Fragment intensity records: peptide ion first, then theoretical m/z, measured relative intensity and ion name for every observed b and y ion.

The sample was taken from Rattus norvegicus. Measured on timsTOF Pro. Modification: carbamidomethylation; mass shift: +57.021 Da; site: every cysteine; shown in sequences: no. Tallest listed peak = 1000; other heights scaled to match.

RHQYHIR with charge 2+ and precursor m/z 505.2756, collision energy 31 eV
peak(288.2030, 332) [y2]; peak(422.2259, 43) [b3]; peak(425.2619, 1000) [y3]; peak(585.2892, 64) [b4]; peak(588.3253, 50) [y4]; peak(716.3839, 79) [y5]; peak(722.3481, 123) [b5]; peak(835.4322, 58) [b6]; peak(853.4427, 58) [y6]

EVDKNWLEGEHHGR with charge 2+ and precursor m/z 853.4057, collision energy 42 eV
peak(232.1404, 936) [y2]; peak(369.1993, 667) [y3]; peak(506.2582, 1000) [y4]; peak(635.3008, 231) [y5]; peak(692.3223, 705) [y6]; peak(821.3649, 705) [y7]; peak(885.4465, 782) [b7]; peak(934.4490, 346) [y8]; peak(1120.5283, 692) [y9]; peak(1200.5531, 295) [b10]
peak(1234.5712, 256) [y10]

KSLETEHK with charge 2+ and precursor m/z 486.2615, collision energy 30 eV
peak(329.2183, 1000) [b3]; peak(413.2143, 568) [y3]; peak(514.2620, 168) [y4]; peak(559.3086, 752) [b5]; peak(643.3046, 288) [y5]; peak(688.3512, 376) [b6]; peak(756.3887, 528) [y6]; peak(825.4101, 464) [b7]; peak(843.4207, 216) [y7]

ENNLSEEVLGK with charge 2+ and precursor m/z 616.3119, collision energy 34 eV
peak(244.0928, 922) [b2]; peak(317.2183, 980) [y3]; peak(416.2867, 1000) [y4]; peak(545.3293, 777) [y5]; peak(674.3719, 757) [y6]; peak(687.2944, 476) [b6]; peak(761.4039, 980) [y7]; peak(874.4880, 680) [y8]; peak(915.4054, 583) [b8]; peak(988.5309, 602) [y9]

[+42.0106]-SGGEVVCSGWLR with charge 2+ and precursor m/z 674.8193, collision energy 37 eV
peak(244.0928, 908) [b3]; peak(288.2030, 761) [y2]; peak(373.1354, 1000) [b4]; peak(531.3038, 468) [y4]; peak(571.2722, 312) [b6]; peak(618.3358, 716) [y5]; peak(778.3665, 734) [y6]; peak(877.4349, 697) [y7]; peak(976.5033, 578) [y8]; peak(1105.5459, 542) [y9]

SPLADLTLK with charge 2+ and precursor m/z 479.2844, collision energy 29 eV
peak(298.1761, 458) [b3]; peak(361.2445, 1000) [y3]; peak(474.3286, 691) [y4]; peak(484.2402, 979) [b5]; peak(589.3555, 649) [y5]; peak(660.3926, 575) [y6]; peak(698.3719, 691) [b7]; peak(773.4767, 564) [y7]; peak(870.5295, 372) [y8]

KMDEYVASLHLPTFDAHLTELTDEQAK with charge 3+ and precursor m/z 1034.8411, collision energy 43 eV
peak(475.2511, 448) [y4]; peak(504.2122, 396) [b4]; peak(587.7817, 866) [b10^2+]; peak(644.3237, 567) [b11^2+]; peak(667.2756, 642) [b5]; peak(692.8501, 1000) [b12^2+]; peak(766.3440, 269) [b6]; peak(804.4098, 351) [y7]; peak(837.3811, 351) [b7]; peak(874.4216, 455) [b15^2+]
peak(908.4416, 911) [y16^2+]; peak(909.9402, 709) [b16^2+]; peak(924.4131, 187) [b8]; peak(978.4697, 433) [b17^2+]; peak(1033.5131, 970) [y18^2+]; peak(1034.5000, 507) [y9]; peak(1035.0117, 470) [b18^2+]; peak(1037.4972, 231) [b9]; peak(1090.0552, 246) [y19^2+]; peak(1133.5712, 515) [y20^2+]
peak(1147.5841, 343) [y10]; peak(1150.0568, 388) [b20^2+]; peak(1169.0897, 351) [y21^2+]; peak(1206.5989, 448) [b21^2+]

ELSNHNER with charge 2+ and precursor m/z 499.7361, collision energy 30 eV
peak(418.2045, 1000) [y3]; peak(555.2634, 203) [y4]; peak(669.3063, 969) [y5]; peak(756.3383, 859) [y6]; peak(869.4224, 875) [y7]

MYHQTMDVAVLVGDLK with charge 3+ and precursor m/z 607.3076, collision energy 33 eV
peak(260.1969, 466) [y2]; peak(432.2453, 615) [y4]; peak(454.1755, 683) [b7^2+]; peak(503.7097, 248) [b8^2+]; peak(531.3137, 870) [y5]; peak(560.2286, 379) [b4]; peak(644.3978, 1000) [y6]; peak(661.2762, 447) [b5]; peak(743.4662, 385) [y7]; peak(814.5033, 391) [y8]
peak(907.3437, 230) [b7]; peak(913.5717, 236) [y9]; peak(1006.4121, 267) [b8]; peak(1077.4492, 248) [b9]; peak(1176.5176, 366) [b10]

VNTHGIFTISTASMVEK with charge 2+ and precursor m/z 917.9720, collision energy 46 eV
peak(375.2238, 529) [y3]; peak(452.2252, 412) [b4]; peak(506.2643, 404) [y4]; peak(509.2467, 198) [b5]; peak(593.2963, 448) [y5]; peak(622.3307, 1000) [b6]; peak(664.3334, 81) [y6]; peak(769.3992, 721) [b7]; peak(852.4131, 456) [y8]; peak(870.4468, 522) [b8]
peak(965.4972, 257) [y9]; peak(983.5309, 618) [b9]; peak(1066.5449, 485) [y10]; peak(1213.6133, 441) [y11]; peak(1383.7189, 169) [y13]; peak(1688.8312, 74) [b16]